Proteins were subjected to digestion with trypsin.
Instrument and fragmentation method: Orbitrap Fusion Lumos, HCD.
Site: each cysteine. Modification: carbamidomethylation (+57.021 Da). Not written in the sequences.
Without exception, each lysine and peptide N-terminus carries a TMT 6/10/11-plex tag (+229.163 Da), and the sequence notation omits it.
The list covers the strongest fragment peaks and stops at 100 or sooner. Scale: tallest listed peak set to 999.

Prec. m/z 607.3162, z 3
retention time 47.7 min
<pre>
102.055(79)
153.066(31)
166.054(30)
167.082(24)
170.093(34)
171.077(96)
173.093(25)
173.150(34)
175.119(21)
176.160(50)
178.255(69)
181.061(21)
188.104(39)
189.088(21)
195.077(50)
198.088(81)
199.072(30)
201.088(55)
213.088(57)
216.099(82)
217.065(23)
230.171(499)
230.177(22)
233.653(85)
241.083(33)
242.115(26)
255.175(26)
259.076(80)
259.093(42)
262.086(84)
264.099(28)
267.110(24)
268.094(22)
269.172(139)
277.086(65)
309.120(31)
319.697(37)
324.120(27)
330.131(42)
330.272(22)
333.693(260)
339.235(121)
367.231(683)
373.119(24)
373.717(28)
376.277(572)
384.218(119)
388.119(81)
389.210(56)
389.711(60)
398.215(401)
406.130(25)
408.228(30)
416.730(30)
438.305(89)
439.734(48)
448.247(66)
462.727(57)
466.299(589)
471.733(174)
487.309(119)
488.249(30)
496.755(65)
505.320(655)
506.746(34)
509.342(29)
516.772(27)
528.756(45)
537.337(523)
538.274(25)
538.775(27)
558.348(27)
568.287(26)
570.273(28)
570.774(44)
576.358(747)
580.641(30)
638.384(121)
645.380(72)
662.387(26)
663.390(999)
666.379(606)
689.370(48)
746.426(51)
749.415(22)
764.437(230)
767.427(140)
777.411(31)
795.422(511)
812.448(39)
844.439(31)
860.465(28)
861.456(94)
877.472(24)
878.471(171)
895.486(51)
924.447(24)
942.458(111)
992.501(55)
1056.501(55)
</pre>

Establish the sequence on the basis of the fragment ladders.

The precursor appears at m/z 607.3162 with charge 3+; its neutral mass is 1818.927 Da.

y ions: C-terminus first, starting mass water plus a proton (19.018):
y1 376.277: +357.259 = K(+229.16)
y2 505.320: +129.043 = E
y3 576.358: +71.038 = A
y4 663.390: +87.032 = S
y5 764.437: +101.047 = T
The gap from the last y ion to the whole peptide (MH+) is 1055.50, which corresponds to an unassigned stretch

b series from the N-terminal end, starting value H+ (1.007):
b1 367.231: +366.224 = H with the terminal +229.16
b2 466.299: +99.068 = V
b3 537.337: +71.038 = A
b4 666.379: +129.042 = E
b5 795.422: +129.043 = E
b6 942.458: +147.036 = M(+15.99)
b7 1056.501: +114.043 = N

The match is HVAEEM[Oxidation]NTSAEK (calculated mass 1818.919 Da).

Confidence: very strong
Ion assignments: 376.28 (y1 +K); 505.32 (y2 +E); 576.36 (y3 +A); 663.39 (y4 +S); 764.44 (y5 +T); 367.23 (b1 +H); 466.30 (b2 +V); 233.65 (b2++); 537.34 (b3 +A); 269.17 (b3++); 666.38 (b4 +E); 333.69 (b4++); 795.42 (b5 +E); 398.22 (b5++); 942.46 (b6 +M[Oxidation]); 471.73 (b6++); 1056.50 (b7 +N); 528.76 (b7++); 487.31 (y2-H2O); 558.35 (y3-H2O); 645.38 (y4-H2O); 746.43 (y5-H2O); 373.72 (y5-H2O++); 860.47 (y6-H2O); 861.46 (y6-NH3); 777.41 (b5-H2O); 389.21 (b5-H2O++); 924.45 (b6-H2O); 462.73 (b6-H2O++); 992.50 (b7-CH4SO); 570.27 (b8-H2O++); 339.24 (a1); 438.31 (a2); 509.34 (a3); 638.38 (a4); 767.43 (a5); 171.08 (int TS-H2O); 173.09 (int AE-CO); 188.10 (int NT-CO); 189.09 (int TS); 198.09 (int NT-H2O); 201.09 (int AE); 216.10 (int NT); 241.08 (int EE-H2O); 259.08 (int EM[Oxidation]-H2O); 259.09 (int EE); 262.09 (int M[Oxidation]N); 277.09 (int EM[Oxidation]); 330.13 (int AEE); 388.12 (int EEM[Oxidation]-H2O); 406.13 (int EEM[Oxidation]); 102.06 (Imm-E); 230.17 (whole tag)